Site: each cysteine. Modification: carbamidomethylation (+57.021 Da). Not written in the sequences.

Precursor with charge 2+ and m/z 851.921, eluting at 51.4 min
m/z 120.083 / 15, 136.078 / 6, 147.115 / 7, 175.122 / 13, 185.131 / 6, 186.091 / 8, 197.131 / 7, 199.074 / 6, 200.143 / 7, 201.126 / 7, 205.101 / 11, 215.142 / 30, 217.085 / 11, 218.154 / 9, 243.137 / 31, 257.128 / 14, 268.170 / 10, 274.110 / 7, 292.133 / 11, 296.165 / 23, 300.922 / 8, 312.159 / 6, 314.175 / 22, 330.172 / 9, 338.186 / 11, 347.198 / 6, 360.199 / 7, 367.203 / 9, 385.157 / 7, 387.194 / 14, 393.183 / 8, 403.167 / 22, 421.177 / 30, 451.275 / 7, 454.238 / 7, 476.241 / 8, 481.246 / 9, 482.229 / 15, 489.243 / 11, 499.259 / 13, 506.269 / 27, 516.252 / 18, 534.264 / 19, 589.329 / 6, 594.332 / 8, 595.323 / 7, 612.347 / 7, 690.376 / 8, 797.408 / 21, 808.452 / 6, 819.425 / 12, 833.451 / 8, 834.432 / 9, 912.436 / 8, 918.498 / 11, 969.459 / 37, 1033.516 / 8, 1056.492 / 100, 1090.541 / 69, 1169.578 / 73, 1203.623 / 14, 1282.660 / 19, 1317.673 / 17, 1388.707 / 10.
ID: FGSEIISGDSMQIYR - 99%
Chemical formula: C74H115N19O25S; Monoisotopic mass: 1701.8032 Da; Explained intensity: 51%; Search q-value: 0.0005; From protein: tRNA dimethylallyltransferase (miaA, A0A2X0QGZ7); Location: 28-42; Protein's organism: Brochothrix thermosphacta; Measured neutral mass: 1701.827 Da; Order not shown by the fragments: F1-G2, S10-Q12
Assigned peaks: F immonium 120.08, Y immonium 136.08, y1 175.12, int(SE-18) 199.07, int(IS) 201.13, b2 205.10, int(SE) 217.09, b3 292.13, int(SEI-18) 312.16, int(SEI) 330.17, y2 338.19, int(GSEI) 387.19, a4 393.18, b4-18 403.17, b4 421.18, y3 451.28, a5 506.27, b5-18 516.25, b5 534.26, y6 797.41, y7 912.44, y8 969.46, y9 1056.49, y10 1169.58, y11 1282.66
Likely interfering peptide: ELAANIGDVETLEEAK (2+, m/z 851.44): y1 147.12, y2 218.15, b2 243.14, b3 314.18, y3 347.20, y4 476.24, b5 499.26, y5 589.33, b6 612.35, y6 690.38, y7 819.43, y9 1033.52, y10 1090.54, y11 1203.62, y12 1317.67, y13 1388.71

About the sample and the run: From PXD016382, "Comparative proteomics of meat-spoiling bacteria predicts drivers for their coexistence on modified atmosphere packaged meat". Recorded for this sample: material: bacterial cells; medium: meat simulation medium; time: exponential growth phase. The digestion used trypsin. Tandem mass spectra were obtained on Q Exactive HF-X by means of HCD fragmentation.